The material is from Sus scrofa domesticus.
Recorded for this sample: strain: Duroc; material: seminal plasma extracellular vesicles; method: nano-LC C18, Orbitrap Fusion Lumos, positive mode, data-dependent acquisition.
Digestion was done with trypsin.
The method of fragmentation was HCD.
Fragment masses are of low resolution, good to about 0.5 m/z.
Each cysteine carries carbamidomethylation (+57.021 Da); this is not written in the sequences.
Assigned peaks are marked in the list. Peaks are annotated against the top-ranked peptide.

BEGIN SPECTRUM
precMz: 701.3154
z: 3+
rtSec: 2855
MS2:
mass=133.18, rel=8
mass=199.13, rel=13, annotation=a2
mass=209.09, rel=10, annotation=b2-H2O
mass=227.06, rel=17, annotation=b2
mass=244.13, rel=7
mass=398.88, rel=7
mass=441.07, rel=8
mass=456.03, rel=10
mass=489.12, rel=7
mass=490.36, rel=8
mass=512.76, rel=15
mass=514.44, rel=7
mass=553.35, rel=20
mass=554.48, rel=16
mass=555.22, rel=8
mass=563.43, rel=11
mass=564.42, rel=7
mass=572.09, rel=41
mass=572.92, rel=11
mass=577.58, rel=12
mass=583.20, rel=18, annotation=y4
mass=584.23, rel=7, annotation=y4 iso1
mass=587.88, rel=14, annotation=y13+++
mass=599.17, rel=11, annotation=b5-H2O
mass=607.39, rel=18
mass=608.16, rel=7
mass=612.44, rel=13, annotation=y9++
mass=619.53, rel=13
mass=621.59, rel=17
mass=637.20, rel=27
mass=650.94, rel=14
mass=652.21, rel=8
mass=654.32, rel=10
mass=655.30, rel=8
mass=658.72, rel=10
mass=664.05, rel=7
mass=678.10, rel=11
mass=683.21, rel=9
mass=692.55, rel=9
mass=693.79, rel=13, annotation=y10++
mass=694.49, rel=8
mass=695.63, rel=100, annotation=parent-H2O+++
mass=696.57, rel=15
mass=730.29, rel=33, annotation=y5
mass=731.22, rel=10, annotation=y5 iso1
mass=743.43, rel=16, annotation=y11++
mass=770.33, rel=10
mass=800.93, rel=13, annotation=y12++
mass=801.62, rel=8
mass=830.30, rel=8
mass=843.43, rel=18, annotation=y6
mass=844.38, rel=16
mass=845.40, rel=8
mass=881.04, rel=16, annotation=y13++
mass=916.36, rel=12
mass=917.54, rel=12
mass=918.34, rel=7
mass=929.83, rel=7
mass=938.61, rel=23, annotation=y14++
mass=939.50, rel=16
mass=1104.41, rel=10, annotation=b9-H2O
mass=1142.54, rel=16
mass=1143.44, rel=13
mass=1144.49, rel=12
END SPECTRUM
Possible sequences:
1) EPDCDVYRSHLFFCTR [very strong, 99%]
Chemical formula: C91H132N26O28S2 | Calculated mass: 2100.9146 Da | Precursor mass error: +4.7 ppm | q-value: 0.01 | Order not shown by the fragments: E1-P2, R8-H10, F13-R16